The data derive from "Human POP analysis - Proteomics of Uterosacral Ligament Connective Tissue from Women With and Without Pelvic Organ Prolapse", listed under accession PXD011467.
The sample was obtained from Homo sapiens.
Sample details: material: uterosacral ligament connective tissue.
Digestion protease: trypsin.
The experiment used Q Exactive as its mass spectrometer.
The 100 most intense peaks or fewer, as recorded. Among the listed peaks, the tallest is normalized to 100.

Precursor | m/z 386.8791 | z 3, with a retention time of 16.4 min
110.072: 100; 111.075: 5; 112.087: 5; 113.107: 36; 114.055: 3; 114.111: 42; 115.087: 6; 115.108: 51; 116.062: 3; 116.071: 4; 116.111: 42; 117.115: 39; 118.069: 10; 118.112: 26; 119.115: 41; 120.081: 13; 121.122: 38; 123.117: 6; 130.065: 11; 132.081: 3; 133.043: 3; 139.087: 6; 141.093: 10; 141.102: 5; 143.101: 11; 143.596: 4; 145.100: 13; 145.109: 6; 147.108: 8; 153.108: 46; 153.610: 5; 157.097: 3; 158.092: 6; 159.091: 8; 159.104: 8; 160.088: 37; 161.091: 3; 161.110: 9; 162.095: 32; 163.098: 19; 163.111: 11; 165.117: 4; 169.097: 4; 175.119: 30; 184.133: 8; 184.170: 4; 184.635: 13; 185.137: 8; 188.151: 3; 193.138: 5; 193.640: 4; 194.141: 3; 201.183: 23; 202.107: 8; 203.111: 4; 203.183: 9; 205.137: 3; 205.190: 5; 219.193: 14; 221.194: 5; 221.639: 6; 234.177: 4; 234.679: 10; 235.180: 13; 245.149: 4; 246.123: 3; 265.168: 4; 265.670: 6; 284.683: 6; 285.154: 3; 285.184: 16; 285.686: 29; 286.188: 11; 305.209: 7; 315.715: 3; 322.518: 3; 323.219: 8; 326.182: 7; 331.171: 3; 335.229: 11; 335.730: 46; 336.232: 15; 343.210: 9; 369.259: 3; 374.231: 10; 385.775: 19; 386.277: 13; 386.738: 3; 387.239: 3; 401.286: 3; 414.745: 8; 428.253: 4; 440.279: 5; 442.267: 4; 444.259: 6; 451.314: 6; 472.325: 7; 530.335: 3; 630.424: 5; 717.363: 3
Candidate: [iTRAQ8plex]-HSWTPAR
Match confidence: 95%
Molecular formula: C45[13C]7H79N16[15N]O13
Calculated mass: 1157.6248 Da
Mass error: -8.1 ppm
Share of listed intensity explained: 42%
Bond coverage: 4 of 6
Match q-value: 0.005
Annotation: imm H = 110.072, imm H iso1 = 111.075, imm R-NH3 = 112.087, tag reporter = 113.107, tag reporter = 114.111, tag reporter = 115.108, tag reporter = 116.111, tag reporter = 117.115, tag reporter = 118.112, tag reporter = 119.115, tag reporter = 121.122, y_1-NH3+ = 158.092, imm W = 159.091, y_1+ = 175.119, b_1++ = 221.639, cleaved tag = 305.209, y_3-NH3+ = 326.182, y_3+ = 343.210, b_1+ = 442.267, y_4+ = 444.259, y_6+ = 717.363